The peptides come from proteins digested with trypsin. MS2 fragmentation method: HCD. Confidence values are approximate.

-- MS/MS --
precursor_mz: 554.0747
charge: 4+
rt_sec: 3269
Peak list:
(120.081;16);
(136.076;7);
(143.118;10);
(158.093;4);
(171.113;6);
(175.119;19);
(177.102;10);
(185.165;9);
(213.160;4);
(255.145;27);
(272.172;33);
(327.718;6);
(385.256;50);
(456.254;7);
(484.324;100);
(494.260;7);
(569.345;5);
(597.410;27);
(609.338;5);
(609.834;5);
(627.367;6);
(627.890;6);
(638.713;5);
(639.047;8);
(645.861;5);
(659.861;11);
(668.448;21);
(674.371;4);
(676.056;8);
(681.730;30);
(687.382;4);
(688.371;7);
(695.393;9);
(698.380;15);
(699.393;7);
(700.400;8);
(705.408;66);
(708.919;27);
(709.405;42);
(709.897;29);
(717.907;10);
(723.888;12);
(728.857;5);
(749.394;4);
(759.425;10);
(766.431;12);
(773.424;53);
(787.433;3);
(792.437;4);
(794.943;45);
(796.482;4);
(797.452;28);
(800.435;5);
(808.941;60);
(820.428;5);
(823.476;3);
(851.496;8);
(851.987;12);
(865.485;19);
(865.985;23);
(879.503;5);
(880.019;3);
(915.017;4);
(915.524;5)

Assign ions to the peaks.
136.076 -> Imm-Y, 143.118 -> a2, 158.093 -> y1-17, 171.113 -> b2, 175.119 -> y1, 185.165 -> int. LV-28, 213.160 -> int. LV, 255.145 -> y2-17, 272.172 -> y2, 385.256 -> y3, 456.254 -> b4, 484.324 -> y4, 569.345 -> b5, 597.410 -> y5, 609.338 -> b10^2, 638.713 -> y16^3, 639.047 -> y16^3 13C, 659.861 -> b11^2, 668.448 -> y6, 681.730 -> y17^3, 705.408 -> y18^3, 708.919 -> y12^2, 766.431 -> y13^2, 773.424 -> b13^2, 797.452 -> b7, 800.435 -> b14-17^2, 808.941 -> b14^2, 865.485 -> b15^2, 865.985 -> b15^2 13C, 915.017 -> b16^2, 915.524 -> b16^2 13C

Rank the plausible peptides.
1. VAERLLDYTRTVQALVLPR (99%)